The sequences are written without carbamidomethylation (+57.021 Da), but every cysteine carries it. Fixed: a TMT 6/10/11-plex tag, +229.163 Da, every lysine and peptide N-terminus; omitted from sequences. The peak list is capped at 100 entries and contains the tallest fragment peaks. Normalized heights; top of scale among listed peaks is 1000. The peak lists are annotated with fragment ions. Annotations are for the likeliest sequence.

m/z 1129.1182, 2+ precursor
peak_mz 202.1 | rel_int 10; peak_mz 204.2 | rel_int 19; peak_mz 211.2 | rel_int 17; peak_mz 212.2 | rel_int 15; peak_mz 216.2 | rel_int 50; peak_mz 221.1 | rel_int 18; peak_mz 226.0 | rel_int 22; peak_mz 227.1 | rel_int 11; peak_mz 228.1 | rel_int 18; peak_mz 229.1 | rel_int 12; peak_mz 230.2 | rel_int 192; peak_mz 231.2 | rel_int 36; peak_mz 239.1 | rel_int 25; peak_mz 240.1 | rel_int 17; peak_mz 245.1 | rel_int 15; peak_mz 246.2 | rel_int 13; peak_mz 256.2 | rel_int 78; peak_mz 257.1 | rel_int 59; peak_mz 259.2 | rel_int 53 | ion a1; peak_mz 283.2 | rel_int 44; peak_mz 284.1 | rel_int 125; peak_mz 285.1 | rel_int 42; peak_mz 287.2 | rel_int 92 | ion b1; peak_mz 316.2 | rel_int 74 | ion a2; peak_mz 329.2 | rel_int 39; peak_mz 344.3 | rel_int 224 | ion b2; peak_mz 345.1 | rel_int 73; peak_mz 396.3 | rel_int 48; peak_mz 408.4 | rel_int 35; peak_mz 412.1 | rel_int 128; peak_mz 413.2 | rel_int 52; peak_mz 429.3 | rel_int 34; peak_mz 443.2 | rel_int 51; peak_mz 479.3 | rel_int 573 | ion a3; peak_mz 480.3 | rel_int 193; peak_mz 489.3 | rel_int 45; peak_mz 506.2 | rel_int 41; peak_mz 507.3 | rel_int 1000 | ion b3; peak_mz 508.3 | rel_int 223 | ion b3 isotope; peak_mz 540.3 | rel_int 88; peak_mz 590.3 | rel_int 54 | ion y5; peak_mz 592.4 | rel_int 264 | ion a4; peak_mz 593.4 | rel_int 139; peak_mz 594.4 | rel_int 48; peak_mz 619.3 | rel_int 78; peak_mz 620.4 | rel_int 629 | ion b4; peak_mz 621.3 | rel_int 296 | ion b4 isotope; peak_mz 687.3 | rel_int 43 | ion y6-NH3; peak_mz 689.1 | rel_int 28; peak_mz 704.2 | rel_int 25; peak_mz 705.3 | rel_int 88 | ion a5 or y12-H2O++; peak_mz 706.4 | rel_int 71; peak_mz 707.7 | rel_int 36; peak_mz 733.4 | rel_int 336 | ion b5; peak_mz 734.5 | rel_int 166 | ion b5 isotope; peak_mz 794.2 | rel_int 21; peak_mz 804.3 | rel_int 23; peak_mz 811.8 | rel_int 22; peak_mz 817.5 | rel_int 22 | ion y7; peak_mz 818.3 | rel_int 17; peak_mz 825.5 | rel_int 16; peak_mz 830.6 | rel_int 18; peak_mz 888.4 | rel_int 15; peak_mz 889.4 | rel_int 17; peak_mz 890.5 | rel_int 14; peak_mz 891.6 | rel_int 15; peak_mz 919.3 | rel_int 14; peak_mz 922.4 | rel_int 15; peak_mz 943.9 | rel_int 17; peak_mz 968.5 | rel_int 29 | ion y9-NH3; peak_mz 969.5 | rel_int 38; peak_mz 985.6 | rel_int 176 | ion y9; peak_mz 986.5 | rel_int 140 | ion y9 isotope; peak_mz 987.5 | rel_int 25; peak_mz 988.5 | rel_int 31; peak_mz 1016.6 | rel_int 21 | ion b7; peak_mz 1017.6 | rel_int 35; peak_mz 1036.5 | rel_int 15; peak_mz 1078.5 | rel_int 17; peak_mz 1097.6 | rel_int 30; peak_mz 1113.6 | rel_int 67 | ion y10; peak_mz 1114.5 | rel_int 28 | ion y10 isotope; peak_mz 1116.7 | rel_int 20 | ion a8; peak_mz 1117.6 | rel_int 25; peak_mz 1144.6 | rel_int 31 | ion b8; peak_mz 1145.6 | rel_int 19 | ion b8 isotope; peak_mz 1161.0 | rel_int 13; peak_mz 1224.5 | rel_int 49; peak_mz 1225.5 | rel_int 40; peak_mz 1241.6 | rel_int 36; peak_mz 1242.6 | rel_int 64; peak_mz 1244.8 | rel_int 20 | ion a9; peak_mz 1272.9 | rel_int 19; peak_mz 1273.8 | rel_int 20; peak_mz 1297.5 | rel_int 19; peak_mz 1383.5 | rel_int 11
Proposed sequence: GGYILPWQQPALNTNLSR 99%
PTMs: only the fixed ones
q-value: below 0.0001
Protein: Sucrase-isomaltase, intestinal (Mgam, A0A571BF69)
Protein positions: 1686-1703
Neutral mass: 2256.222 Da
Residues whose order the peaks leave open: P6-W7, P10-A11, L12-N13, T14-R18

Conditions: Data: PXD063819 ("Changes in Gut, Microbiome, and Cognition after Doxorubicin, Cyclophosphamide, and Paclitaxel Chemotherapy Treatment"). Origin (species): Mus musculus. The peptides result from digestion with trypsin. The spectra were recorded on Orbitrap Eclipse. Low-resolution MS/MS; allow 0.5 m/z on fragment masses.